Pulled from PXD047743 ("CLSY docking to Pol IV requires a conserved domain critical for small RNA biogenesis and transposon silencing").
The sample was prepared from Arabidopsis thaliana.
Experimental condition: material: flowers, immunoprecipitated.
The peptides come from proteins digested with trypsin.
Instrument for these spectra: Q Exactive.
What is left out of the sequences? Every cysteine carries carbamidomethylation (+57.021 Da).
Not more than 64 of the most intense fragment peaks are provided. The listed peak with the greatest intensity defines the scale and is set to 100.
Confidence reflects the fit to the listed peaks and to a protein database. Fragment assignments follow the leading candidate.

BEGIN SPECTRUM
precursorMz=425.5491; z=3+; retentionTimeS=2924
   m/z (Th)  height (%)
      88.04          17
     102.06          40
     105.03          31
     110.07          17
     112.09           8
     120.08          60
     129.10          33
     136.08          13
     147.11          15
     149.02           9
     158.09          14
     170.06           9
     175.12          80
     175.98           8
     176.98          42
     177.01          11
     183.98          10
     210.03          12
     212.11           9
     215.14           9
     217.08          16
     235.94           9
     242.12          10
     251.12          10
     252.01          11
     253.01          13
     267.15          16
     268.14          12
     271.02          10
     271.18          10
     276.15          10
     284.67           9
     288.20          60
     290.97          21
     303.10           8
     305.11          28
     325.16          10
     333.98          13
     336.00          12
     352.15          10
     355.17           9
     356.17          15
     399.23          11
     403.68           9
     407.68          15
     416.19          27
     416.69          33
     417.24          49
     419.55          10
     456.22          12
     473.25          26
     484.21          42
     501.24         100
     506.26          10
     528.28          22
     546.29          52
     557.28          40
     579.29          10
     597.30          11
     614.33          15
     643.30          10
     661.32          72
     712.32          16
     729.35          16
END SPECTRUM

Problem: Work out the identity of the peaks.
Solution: y1+ 175.12 | y2+ 288.20 | y3+ 417.24 | y4+ 546.29 | y5+ 661.32 | b4+ 501.24 | b4++ 251.12 | b5+ 614.33 | b6+ 729.35 | y1-NH3+ 158.09 | y2-NH3+ 271.18 | y3-H2O+ 399.23 | y4-H2O+ 528.28 | y5-H2O+ 643.30 | b2-NH3+ 268.14 | b3-NH3+ 355.17 | b4-NH3+ 484.21 | b4-H2O++ 242.12 | b5-NH3+ 597.30 | b6-NH3+ 712.32 | b6-H2O++ 356.17 | a4+ 473.25 | precursor-H2O+++ 419.55 | SE internal 217.08 | imm D 88.04 | imm E 102.06 | imm R-NH3 112.09

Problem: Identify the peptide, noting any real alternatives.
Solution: QRSELDEELR
ID confidence: almost certain

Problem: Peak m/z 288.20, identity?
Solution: The identity of the m/z 288.20 peak is y2+: the last 2 residues (LR), charge 1+.

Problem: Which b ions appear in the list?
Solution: b4, b5 and b6.

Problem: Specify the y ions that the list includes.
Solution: y1, y2, y3, y4 and y5.